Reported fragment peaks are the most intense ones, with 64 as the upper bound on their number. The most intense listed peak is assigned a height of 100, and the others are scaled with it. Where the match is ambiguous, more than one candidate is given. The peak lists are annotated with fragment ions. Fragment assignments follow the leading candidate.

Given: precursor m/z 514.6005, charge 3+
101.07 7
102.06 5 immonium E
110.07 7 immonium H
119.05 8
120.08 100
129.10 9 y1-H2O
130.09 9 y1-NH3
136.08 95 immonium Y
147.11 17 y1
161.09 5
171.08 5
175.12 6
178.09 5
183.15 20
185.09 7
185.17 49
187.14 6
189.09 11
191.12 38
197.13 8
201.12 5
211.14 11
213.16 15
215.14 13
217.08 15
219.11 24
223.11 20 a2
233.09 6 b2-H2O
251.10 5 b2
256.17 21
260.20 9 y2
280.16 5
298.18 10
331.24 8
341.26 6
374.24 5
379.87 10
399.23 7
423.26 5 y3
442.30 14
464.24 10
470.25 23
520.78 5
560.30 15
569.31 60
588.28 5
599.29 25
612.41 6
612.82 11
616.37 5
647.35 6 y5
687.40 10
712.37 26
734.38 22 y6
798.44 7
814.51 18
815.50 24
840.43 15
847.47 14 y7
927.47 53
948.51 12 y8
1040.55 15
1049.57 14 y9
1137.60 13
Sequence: YSELTTLSSHYIK
Conf.: 0.99
Elemental formula: C70H108N16O23; Calculated mass: 1540.7773 Da; Precursor error: +1.5 ppm; Matched intensity: 24%; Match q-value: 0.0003; Taxon: Gallus gallus; Neutral mass: 1540.780 Da

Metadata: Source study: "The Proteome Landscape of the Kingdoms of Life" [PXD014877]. Sample conditions: organism: Gallus gallus; fraction: high-pH fraction 7. The protease here was trypsin. Tandem mass spectra were obtained on Q Exactive by means of HCD fragmentation.